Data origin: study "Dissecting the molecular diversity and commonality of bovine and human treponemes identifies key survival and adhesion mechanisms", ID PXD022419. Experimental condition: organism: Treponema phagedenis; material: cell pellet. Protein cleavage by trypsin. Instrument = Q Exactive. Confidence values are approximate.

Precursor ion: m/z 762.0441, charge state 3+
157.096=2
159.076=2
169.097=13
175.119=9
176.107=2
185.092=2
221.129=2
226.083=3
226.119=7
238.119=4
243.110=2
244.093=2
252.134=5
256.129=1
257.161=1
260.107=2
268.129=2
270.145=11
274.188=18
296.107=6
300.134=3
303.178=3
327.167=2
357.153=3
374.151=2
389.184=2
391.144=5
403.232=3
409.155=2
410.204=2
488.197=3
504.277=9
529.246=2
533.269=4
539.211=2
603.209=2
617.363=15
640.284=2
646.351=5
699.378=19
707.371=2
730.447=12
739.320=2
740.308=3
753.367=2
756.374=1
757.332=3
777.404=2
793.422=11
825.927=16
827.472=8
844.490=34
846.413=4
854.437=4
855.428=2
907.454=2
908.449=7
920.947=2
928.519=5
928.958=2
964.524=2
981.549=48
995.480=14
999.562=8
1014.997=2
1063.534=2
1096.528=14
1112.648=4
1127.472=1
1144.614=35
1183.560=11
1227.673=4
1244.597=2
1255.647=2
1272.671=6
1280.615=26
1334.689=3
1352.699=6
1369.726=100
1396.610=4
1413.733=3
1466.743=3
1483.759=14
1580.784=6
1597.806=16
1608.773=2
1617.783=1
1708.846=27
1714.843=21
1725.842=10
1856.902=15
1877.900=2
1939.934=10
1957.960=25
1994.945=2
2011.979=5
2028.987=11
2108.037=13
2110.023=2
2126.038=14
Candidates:
1. GTPATMQNNPQYHNIITEVR - 99%
Modified residues: none | Molecular formula: C97H154N30O32S | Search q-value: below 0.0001 | Order not shown by the fragments: G1-T2, M6-Q7
Peak labels:
  159.076 b2
  169.097 int PA
  175.119 y1
  226.119 int PQ
  238.119 b3-H2O
  243.110 int QN
  252.134 int TPA-H2O
  256.129 b3
  257.161 y2-NH3
  260.107 int MQ
  270.145 int TPA
  274.188 y2
  327.167 b4
  357.153 int QNN
  374.151 int MQN
  389.184 int PQY
  403.232 y3
  410.204 b5-H2O
  504.277 y4
  529.246 int PATMQ
  617.363 y5
  640.284 int PQYHN
  730.447 y6
  753.367 int PQYHNI
  756.374 prec-NH3+++
  844.490 y7
  854.437 y14-H2O++
  928.958 y15++
  964.524 y8-NH3
  981.549 y8
  1014.997 y17++
  1063.534 y18++
  1144.614 y9
  1255.647 y10-NH3
  1272.671 y10
  1352.699 y11-NH3
  1369.726 y11
  1466.743 y12-NH3
  1483.759 y12
  1580.784 y13-NH3
  1597.806 y13
  1708.846 y14-NH3
  1856.902 y15
  1939.934 y16-H2O
  1957.960 y16
  2011.979 y17-NH3
  2028.987 y17
  2108.037 y18-H2O
  2110.023 b19
  2126.038 y18